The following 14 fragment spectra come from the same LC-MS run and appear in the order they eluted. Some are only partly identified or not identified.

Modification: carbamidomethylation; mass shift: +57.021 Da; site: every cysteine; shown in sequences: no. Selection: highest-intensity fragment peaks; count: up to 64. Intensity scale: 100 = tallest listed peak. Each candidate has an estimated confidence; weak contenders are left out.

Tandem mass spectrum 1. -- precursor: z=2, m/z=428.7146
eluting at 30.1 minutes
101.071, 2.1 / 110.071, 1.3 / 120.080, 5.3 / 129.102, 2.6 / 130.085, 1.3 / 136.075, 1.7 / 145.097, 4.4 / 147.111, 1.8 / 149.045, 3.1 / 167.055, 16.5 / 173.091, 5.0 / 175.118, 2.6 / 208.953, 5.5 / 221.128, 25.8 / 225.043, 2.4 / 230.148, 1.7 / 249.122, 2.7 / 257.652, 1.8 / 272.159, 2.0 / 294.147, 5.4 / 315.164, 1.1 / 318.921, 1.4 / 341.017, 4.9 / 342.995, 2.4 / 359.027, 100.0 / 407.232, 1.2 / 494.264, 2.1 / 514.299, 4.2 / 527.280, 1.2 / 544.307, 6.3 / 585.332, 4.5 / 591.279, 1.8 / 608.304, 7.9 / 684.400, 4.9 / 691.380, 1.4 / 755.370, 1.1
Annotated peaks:
immonium F	120.080
y1-H2O	129.102
y1-NH3	130.085
y1	147.111
a2	221.128
y2-CH4SO	230.148
b2	249.122
y2	294.147
internal NSI	315.164
y3	407.232
y4	494.264
y5-CH4SO	544.307
y5-NH3	591.279
y5	608.304
y6	755.370
Plausible peptides:
1. TFNSIM[Oxidation]K - high, 98%
Calculated mass: 855.4160 Da | Explained intensity: 28% | Neutral mass: 855.415 Da

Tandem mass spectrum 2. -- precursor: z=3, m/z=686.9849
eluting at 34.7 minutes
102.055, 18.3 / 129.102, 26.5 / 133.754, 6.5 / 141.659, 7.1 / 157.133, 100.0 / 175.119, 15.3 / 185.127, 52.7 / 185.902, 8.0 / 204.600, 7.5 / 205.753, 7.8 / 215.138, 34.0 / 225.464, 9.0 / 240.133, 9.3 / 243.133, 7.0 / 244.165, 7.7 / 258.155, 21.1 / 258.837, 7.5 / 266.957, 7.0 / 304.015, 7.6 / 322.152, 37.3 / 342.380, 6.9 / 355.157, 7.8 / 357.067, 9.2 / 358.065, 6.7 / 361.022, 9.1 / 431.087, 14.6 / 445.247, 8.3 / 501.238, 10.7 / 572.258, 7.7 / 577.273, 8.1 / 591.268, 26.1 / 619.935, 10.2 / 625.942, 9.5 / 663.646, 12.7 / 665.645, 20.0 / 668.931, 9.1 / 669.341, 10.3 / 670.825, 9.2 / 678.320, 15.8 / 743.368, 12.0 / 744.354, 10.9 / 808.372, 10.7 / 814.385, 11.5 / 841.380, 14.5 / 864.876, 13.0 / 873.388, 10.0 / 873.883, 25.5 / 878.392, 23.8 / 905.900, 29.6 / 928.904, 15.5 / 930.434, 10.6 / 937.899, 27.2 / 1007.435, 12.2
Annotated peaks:
immonium E	102.055
a2	157.133
y1	175.119
b2	185.127
internal LE-CO	215.138
internal LE	243.133
y2-CH4SO	258.155
y2	322.152
y4-CH4SO	501.238
b5	572.258
b10++	591.268
precursor-CH4SO+++	665.645
y5	678.320
y6-CH4SO	743.368
y12++	744.354
y14-NH3++	864.876
y14++	873.388
y7	878.392
y15-H2O++	928.904
y15++	937.899
y8	1007.435
Plausible peptides:
1. ALEEETKNHEAQ[Deamidated]IQDM[Oxidation]R - fairly high, 95%
Calculated mass: 2057.9324 Da | Explained intensity: 59% | Neutral mass: 2057.933 Da

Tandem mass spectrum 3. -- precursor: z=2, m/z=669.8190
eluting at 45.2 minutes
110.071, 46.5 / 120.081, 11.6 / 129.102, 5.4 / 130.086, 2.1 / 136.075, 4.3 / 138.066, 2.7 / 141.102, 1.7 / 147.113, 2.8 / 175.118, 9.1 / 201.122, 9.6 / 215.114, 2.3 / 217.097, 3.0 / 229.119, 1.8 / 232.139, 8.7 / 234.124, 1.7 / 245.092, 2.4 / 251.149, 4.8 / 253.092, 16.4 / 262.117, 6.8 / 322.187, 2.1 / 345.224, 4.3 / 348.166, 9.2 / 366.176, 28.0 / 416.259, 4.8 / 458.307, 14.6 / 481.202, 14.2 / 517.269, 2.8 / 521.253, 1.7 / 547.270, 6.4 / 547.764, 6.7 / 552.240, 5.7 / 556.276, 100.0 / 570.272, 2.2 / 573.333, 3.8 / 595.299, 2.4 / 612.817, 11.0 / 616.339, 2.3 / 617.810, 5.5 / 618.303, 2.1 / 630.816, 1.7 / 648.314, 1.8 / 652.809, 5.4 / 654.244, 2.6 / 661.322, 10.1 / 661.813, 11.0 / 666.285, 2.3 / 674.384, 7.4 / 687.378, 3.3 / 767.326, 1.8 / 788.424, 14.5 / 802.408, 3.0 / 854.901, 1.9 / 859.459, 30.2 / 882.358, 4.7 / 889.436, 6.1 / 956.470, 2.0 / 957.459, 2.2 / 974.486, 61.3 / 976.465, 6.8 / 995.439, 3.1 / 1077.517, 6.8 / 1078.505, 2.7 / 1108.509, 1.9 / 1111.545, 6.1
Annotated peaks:
immonium F	120.081
y1	175.118
a2	234.124
b2-NH3	245.092
b2	262.117
y4	517.269
y5	616.339
y6	687.378
y7	802.408
y8	889.436
y9	976.465
y10	1077.517
Plausible peptides:
1. FNTSSDAVNLDR - fairly high, 90%
Calculated mass: 1337.6212 Da | Explained intensity: 11% | Neutral mass: 1337.623 Da

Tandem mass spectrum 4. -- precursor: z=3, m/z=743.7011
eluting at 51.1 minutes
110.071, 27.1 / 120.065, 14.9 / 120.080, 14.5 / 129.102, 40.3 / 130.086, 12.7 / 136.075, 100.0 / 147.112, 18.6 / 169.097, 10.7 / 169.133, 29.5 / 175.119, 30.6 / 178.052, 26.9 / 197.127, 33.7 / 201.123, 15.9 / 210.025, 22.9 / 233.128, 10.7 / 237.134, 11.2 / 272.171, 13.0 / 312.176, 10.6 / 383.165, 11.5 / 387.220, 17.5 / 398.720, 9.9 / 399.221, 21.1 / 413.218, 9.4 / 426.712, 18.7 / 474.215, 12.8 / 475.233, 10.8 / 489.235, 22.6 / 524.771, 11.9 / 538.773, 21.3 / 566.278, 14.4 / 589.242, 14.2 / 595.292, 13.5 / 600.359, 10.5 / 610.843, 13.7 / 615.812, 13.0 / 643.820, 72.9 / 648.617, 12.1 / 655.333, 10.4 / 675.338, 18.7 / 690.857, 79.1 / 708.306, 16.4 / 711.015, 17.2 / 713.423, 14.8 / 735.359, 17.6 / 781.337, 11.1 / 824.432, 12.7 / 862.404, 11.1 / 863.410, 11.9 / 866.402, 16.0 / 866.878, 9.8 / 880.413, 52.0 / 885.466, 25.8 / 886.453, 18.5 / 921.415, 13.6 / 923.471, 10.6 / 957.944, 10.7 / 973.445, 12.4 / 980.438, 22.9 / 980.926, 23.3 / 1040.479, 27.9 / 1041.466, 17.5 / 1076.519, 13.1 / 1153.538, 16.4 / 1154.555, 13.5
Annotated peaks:
immonium H	110.071
y1	120.065
y2-H2O	201.123
b2	237.134
y4	387.220
b9++	489.235
b10++	538.773
b12++	675.338
b7	781.337
b8-H2O	862.404
y8-NH3	863.410
b8	880.413
y9	1040.479
b10	1076.519
Plausible peptides:
1. VHKEDDGVPVICQVEHPAVT - fairly high, 90%
Calculated mass: 2228.0896 Da | Explained intensity: 21% | Neutral mass: 2228.081 Da

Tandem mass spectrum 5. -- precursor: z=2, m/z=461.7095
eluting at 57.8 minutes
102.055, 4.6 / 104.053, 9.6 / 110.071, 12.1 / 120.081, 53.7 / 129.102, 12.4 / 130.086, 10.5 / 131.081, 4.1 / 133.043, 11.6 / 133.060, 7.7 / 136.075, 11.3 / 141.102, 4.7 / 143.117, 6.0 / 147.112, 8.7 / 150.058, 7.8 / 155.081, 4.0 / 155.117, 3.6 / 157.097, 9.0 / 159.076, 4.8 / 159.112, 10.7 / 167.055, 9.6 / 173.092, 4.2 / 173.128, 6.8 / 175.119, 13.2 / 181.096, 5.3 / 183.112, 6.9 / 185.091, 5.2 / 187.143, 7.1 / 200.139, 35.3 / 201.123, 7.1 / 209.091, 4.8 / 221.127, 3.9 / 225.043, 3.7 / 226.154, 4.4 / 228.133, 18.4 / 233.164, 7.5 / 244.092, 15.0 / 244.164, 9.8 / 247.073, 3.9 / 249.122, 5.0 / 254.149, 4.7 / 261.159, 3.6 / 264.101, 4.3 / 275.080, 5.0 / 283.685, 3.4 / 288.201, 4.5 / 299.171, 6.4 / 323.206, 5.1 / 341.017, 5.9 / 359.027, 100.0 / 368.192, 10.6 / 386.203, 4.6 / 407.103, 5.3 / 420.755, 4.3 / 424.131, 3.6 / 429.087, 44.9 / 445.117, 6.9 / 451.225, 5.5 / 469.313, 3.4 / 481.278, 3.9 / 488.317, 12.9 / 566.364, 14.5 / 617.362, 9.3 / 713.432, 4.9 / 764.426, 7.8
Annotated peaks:
immonium M	104.053
immonium C(cam)	133.043
y1	150.058
a2	200.139
b2	228.133
y2-NH3	247.073
y2	264.101
b3	299.171
b4-H2O	368.192
b4	386.203
y3-NH3	407.103
y3	424.131
b5-H2O	481.278
Plausible peptides:
1. NIASICNM - fairly high, 85%
Calculated mass: 921.4048 Da | Explained intensity: 19% | Neutral mass: 921.404 Da

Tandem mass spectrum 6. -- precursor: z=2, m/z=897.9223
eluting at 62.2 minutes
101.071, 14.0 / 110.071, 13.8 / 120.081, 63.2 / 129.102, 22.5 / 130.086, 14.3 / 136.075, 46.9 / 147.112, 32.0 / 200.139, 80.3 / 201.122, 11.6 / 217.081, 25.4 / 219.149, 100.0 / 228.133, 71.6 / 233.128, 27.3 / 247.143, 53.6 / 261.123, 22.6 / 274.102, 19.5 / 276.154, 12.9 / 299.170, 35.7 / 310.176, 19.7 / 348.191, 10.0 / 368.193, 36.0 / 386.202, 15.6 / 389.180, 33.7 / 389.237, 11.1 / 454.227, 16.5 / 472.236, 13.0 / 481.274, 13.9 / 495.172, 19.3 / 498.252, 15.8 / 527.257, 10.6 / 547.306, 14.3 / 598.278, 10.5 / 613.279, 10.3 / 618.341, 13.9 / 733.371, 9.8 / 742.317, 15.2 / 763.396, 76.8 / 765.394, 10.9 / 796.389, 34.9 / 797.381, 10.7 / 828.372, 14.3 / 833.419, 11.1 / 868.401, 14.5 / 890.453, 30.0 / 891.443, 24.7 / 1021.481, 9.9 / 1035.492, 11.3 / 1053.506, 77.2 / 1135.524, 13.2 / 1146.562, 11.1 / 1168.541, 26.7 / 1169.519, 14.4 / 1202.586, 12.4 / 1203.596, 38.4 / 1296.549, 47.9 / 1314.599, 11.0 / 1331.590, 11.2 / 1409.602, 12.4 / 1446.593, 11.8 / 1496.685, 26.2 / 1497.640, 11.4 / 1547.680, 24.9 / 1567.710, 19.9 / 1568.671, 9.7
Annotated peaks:
y1-H2O	129.102
y1-NH3	130.086
y1	147.112
a2	200.139
b2	228.133
y2	276.154
b3	299.170
b4-H2O	368.193
b4	386.202
y3	389.237
b5-H2O	481.274
y5	547.306
y6	618.341
y9	890.453
y12	1296.549
y15	1567.710
Plausible peptides:
1. NIASICN[Deamidated]MGTNASALEK - medium, 75%
2. NIASICNMGTN[Deamidated]ASALEK - very low, 25%
The fragments leave the site open.
Neutral mass: 1793.830 Da

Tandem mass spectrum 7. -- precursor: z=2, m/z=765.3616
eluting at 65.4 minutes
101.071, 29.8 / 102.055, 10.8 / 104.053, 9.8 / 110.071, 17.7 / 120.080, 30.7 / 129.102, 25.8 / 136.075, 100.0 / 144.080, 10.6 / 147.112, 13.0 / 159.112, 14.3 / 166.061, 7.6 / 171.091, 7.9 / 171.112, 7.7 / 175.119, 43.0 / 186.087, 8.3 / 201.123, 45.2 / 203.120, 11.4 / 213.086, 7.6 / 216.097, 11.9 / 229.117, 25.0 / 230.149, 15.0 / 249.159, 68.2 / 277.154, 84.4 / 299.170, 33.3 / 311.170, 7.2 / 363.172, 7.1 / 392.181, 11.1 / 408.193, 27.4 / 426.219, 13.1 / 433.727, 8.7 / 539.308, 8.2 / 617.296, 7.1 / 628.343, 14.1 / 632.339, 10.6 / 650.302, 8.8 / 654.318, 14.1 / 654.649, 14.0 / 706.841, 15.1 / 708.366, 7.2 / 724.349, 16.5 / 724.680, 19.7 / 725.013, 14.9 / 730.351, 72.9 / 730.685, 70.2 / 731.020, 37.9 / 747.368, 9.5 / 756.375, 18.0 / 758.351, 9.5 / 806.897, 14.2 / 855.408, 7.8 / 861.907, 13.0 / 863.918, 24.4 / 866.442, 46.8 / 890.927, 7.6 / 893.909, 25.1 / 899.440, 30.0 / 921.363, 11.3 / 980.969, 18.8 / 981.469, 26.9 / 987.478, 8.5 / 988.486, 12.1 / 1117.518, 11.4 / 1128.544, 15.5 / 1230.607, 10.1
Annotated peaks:
immonium E	102.055
immonium M	104.053
immonium H	110.071
immonium F	120.080
y1	175.119
y3	426.219
y7++	433.727
y4	539.308
y7	866.442
y8	981.469
y9	1128.544
Plausible peptides:
1. NMGVFDPTEIHNR - fairly high, 85%
Calculated mass: 1528.7093 Da | Explained intensity: 17% | Neutral mass: 1528.709 Da

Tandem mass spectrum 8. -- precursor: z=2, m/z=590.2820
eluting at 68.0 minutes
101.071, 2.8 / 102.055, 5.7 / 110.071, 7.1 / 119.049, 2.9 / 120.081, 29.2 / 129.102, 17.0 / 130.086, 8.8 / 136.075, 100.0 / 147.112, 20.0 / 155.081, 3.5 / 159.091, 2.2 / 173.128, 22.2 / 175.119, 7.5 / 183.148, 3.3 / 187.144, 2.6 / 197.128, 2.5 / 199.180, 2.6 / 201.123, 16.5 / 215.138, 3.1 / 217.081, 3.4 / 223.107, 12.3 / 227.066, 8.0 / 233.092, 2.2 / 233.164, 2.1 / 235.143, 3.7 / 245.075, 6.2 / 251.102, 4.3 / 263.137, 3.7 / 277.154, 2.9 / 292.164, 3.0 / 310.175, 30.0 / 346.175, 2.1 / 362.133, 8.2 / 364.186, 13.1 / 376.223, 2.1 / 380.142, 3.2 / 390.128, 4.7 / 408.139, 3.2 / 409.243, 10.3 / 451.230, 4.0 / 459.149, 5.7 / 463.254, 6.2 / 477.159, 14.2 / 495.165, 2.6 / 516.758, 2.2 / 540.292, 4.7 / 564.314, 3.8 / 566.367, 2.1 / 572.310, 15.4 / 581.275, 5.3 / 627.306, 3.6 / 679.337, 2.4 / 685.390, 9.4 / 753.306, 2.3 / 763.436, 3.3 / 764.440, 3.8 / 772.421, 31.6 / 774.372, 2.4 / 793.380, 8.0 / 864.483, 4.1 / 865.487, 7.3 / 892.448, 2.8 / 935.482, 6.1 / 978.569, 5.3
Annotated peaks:
immonium E	102.055
y1-H2O	129.102
y1-NH3	130.086
immonium Y	136.075
y1	147.112
internal SI-CO	173.128
internal SI	201.123
a2	217.081
internal SY-CO	223.107
b2-H2O	227.066
internal SY-H2O	233.092
internal YV-CO	235.143
b2	245.075
internal SY	251.102
internal YV	263.137
internal IY	277.154
y2-H2O	292.164
y2	310.175
internal YSI-H2O	346.175
internal YSI	364.186
internal IYV	376.223
a3	380.142
b3-H2O	390.128
b3	408.139
y3	409.243
internal SIYV	463.254
b4-H2O	477.159
b4	495.165
y4	572.310
precursor-H2O++	581.275
y5	685.390
b6-H2O	753.306
y6	772.421
y7	935.482
Plausible peptides:
1. [Formyl]-ESYSIYVYK - fairly high, 85%
2. ES[Formyl]YSIYVYK - very low, 5%
The fragments leave the site open.
Calculated mass: 1178.5496 Da | Explained intensity: 73% | Neutral mass: 1178.549 Da

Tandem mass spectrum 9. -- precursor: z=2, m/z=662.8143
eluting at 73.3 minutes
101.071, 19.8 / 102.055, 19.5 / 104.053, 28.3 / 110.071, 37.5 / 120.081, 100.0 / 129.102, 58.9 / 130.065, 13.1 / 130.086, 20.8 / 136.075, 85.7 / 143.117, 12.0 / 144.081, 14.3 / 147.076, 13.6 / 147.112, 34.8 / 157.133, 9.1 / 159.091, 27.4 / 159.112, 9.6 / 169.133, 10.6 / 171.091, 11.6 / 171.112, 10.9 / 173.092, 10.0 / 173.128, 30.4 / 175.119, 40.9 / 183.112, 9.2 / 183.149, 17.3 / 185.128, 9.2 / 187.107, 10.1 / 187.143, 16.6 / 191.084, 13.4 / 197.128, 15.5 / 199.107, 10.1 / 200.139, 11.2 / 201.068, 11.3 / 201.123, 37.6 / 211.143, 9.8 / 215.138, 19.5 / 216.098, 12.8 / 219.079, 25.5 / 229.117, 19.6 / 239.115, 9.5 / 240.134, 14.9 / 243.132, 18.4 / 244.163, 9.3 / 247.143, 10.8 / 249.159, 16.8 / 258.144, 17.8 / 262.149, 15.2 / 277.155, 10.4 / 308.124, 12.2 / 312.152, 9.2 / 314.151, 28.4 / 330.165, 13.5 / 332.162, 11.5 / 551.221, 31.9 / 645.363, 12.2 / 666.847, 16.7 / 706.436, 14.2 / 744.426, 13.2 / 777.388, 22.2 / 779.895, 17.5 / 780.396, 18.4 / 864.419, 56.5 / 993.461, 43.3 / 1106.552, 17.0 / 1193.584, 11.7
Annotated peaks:
immonium E	102.055
immonium M	104.053
y1	175.119
a2	191.084
b2-H2O	201.068
b2	219.079
y2	262.149
internal SLE-H2O	312.152
b3-H2O	314.151
internal SLE	330.165
b3	332.162
y4	551.221
y6	777.388
y7	864.419
y8	993.461
y9	1106.552
y10	1193.584
Plausible peptides:
1. MSLESLICESR - high, 99%
Calculated mass: 1323.6163 Da | Explained intensity: 30% | Neutral mass: 1323.614 Da

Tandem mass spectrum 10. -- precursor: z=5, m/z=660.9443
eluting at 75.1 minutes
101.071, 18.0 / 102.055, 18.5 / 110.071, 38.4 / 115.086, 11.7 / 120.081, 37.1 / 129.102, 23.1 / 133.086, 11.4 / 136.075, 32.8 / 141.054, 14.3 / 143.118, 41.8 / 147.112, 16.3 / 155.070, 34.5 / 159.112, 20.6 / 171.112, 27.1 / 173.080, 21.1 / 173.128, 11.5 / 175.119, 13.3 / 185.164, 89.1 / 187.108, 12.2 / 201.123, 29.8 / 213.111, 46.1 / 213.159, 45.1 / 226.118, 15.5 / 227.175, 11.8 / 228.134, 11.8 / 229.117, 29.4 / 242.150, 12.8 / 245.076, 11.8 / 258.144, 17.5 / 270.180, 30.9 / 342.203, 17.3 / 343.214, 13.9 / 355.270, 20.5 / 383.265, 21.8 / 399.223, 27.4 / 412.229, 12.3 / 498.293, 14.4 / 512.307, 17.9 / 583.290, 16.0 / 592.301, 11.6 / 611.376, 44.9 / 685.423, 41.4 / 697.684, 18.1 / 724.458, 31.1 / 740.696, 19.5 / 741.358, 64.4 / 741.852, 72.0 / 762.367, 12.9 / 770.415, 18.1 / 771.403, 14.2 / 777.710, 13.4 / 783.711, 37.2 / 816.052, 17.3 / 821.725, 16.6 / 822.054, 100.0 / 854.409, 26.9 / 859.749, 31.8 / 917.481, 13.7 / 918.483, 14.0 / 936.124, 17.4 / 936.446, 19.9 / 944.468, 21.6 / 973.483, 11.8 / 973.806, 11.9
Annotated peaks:
immonium Q	101.071
immonium E	102.055
immonium H	110.071
immonium F	120.081
y1-H2O	129.102
internal GI-CO	143.118
y1	147.112
internal GI	171.112
a2	185.164
internal LD-CO	201.123
b2	213.159
internal PQ	226.118
internal IL	227.175
internal LD	229.117
internal DE	245.076
y2-NH3	258.144
b3	270.180
internal ILD	342.203
a4	355.270
b4	383.265
internal GILD	399.223
y3	412.229
y10-H2O++	583.290
y10++	592.301
b6	611.376
y18+++	697.684
b7	724.458
y19+++	740.696
y13++	741.852
y7	770.415
y20+++	783.711
y21+++	822.054
y15++	854.409
y22+++	859.749
y8	917.481
y8 isotope	918.483
y25+++	973.483
Plausible peptides:
1. LVGILDILDEENRLPQPSDQ[Deamidated]HFTSAVHQK - low, 60%
2. LVGILDILDEENRLPQ[Deamidated]PSDQHFTSAVHQK - very low, 20%
3. LVGILDILDEENRLPQPSDQHFTSAVHQK isolated at M+1 - very low, 5%
Neutral mass: 3299.685 Da

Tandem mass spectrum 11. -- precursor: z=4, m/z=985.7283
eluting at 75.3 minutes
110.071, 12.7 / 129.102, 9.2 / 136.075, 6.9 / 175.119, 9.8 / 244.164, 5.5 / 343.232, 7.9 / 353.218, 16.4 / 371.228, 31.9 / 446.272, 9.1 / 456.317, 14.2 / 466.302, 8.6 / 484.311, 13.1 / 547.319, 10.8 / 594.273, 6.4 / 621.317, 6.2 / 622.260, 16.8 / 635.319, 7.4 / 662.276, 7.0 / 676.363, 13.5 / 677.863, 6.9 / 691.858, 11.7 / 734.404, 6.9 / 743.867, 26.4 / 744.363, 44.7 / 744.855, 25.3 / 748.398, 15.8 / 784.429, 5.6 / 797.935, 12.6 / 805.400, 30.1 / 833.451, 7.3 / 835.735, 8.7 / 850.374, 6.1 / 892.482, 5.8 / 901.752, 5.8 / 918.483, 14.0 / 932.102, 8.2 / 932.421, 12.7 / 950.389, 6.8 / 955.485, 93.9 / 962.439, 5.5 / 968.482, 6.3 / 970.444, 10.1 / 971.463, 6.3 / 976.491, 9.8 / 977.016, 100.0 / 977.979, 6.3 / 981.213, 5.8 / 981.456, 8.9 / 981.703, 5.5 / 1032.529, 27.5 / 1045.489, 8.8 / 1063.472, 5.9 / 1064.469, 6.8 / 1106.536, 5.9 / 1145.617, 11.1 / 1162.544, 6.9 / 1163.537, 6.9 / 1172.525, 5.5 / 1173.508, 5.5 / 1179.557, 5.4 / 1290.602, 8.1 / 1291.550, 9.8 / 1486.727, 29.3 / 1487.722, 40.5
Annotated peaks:
immonium H	110.071
y1	175.119
y4	446.272
y5	547.319
b5-NH3	622.260
b11-NH3++	635.319
y6	676.363
b12-NH3++	691.858
b13-NH3++	748.398
b14-NH3++	797.935
y7	805.400
b15-NH3++	833.451
b22+++	835.735
y8	918.483
b24+++	932.102
b8-NH3	962.439
precursor-NH3++++	981.213
precursor-NH3++++ isotope	981.456
precursor-NH3++++ 2nd isotope	981.703
y9	1032.529
b27+++	1045.489
y10	1145.617
Plausible peptides:
1. QMELHPDKPPILLVAGKDDM[Oxidation]EMCELNLEETGLTR isolated at M+1 - low, 55%
2. Q[Deamidated]MELHPDKPPILLVAGKDDMEM[Oxidation]CELNLEETGLTR - very low, 15%
3. Q[Deamidated]MELHPDKPPILLVAGKDDM[Oxidation]EMCELNLEETGLTR - very low, 15%
Neutral mass: 3938.884 Da (M+1 peak)

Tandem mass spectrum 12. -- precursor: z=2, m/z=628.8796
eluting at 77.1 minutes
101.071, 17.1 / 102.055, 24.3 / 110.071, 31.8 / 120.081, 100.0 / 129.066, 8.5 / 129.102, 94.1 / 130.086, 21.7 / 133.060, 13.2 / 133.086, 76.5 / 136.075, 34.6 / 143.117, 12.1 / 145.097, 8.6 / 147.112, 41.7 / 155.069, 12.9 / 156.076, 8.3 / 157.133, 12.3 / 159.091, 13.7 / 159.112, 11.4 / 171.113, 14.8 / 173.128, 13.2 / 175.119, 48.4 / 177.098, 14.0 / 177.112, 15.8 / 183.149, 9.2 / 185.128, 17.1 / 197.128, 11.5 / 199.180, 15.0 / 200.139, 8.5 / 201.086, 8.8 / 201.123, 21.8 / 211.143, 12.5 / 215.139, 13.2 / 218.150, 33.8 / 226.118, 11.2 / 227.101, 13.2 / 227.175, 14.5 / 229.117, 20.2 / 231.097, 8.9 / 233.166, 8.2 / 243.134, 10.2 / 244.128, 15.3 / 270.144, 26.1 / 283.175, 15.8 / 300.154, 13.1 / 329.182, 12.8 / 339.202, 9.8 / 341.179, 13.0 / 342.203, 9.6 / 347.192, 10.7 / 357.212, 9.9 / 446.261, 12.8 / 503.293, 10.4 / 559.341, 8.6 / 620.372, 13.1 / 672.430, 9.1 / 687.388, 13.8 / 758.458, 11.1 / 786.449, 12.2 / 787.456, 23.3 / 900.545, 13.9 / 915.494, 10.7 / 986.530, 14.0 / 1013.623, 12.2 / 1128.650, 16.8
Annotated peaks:
immonium E	102.055
y1-H2O	129.102
y1-NH3	130.086
y1	147.112
y2-H2O	200.139
y2-NH3	201.123
y2	218.150
b2-H2O	226.118
b2-NH3	227.101
b2	244.128
internal VEA	300.154
y3-H2O	329.182
b3-H2O	339.202
internal DLL	342.203
y3	347.192
b3	357.212
y4	446.261
y5	559.341
y6	672.430
y7	787.456
y8	900.545
y9	1013.623
y10	1128.650
Plausible peptides:
1. KDLLDLLVEAK - high, 99%
Calculated mass: 1255.7388 Da | Explained intensity: 37% | Neutral mass: 1255.745 Da

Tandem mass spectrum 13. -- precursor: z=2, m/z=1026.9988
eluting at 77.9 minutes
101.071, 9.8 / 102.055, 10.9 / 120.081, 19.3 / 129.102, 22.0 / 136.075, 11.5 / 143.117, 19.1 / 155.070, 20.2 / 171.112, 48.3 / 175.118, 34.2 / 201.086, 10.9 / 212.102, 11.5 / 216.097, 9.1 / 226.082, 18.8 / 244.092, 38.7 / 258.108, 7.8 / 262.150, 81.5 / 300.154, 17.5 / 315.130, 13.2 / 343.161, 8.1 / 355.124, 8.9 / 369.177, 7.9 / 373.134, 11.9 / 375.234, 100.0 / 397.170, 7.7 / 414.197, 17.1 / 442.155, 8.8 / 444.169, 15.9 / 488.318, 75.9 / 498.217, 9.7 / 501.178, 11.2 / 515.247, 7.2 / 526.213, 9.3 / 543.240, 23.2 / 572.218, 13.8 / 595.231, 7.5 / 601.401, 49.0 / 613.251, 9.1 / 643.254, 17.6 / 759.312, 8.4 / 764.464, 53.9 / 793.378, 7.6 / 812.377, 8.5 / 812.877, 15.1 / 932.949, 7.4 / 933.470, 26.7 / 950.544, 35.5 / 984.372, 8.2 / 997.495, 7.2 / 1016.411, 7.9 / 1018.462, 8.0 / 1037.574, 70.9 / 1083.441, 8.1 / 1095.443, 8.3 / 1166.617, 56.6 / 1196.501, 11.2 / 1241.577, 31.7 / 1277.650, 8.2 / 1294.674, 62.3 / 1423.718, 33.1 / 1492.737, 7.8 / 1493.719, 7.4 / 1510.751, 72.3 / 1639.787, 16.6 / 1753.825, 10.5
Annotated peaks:
immonium Q	101.071
immonium E	102.055
immonium Y	136.075
a2	143.117
b2	171.112
y1	175.118
internal AE	201.086
internal EN-CO	216.097
internal EN-H2O	226.082
internal EN	244.092
internal EQ	258.108
y2	262.150
b3	300.154
internal AEN	315.130
internal ENE-H2O	355.124
internal ENE	373.134
y3	375.234
b4-NH3	397.170
b4	414.197
internal AENE	444.169
y4	488.318
a5	515.247
b5-NH3	526.213
b5	543.240
y5	601.401
b7	759.312
y6	764.464
y7	950.544
b9	1016.411
y8	1037.574
y9	1166.617
y10-NH3	1277.650
y10	1294.674
y11	1423.718
y12-H2O	1492.737
y12-NH3	1493.719
y12	1510.751
y13	1639.787
y14	1753.825
Plausible peptides:
1. VAENESEQESWYLLLSR - high, 99%
Calculated mass: 2051.9800 Da | Explained intensity: 78% | Neutral mass: 2051.983 Da

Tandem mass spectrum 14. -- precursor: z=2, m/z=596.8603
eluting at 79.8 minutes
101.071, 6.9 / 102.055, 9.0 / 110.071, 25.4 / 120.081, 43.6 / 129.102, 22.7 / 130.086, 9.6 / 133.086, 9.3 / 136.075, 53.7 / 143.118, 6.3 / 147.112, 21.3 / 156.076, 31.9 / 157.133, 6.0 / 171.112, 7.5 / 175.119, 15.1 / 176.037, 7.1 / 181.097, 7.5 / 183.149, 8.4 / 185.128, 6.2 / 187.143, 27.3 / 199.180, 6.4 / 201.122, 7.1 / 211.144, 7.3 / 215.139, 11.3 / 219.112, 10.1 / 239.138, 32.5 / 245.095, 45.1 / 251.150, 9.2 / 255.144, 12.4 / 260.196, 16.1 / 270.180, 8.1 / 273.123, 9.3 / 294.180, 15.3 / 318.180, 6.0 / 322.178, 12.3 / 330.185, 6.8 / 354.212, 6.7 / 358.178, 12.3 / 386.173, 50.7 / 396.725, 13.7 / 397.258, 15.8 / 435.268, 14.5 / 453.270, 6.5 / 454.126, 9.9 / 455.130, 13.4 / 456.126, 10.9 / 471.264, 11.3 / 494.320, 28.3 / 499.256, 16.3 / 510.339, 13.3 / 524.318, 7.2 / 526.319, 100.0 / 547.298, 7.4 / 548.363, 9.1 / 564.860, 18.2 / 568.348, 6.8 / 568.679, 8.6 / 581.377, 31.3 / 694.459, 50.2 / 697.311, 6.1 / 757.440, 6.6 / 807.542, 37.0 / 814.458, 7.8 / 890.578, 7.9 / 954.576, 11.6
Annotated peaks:
immonium H	110.071
y1-H2O	129.102
y1-NH3	130.086
y1	147.112
internal LA-CO	157.133
internal LA	185.128
a2	211.144
b2	239.138
internal PM[Oxidation]	245.095
internal LH	251.150
y2	260.196
b3-CH4SO	322.178
a3	358.178
b3	386.173
y3	397.258
internal LALH	435.268
a4	471.264
y9-CH4SO++	494.320
b4	499.256
y4	510.339
y9++	526.319
precursor-CH4SO++	564.860
y5	581.377
y6	694.459
y7	807.542
y8-CH4SO	890.578
y8	954.576
Plausible peptides:
1. [Formyl]-LPM[Oxidation]ILALHLK - fairly high, 90%
Calculated mass: 1191.7050 Da | Explained intensity: 59% | Neutral mass: 1191.706 Da

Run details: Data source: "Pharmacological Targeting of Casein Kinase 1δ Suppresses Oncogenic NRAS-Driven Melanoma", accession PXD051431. The sample originates from Homo sapiens. The study asks how oncogenic NRAS Q61 mutants are stabilised in melanoma and identifies CK1δ and the deubiquitinase USP46 as regulators. Tandem affinity purification coupled to mass spectrometry was used to find interactors of FLAG-S-tagged NRAS Q61R and USP46, compared with an empty vector control, in melanoma cells. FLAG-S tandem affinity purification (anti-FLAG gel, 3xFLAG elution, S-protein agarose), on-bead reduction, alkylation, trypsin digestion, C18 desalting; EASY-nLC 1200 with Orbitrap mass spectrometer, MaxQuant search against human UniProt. Sample details: material: cells; treatment: bait: FLAG-S-USP46; extract: tandem affinity purification (anti-FLAG then S-protein). Digestion of the proteins employed trypsin. Instrument: Q Exactive; fragmentation: HCD.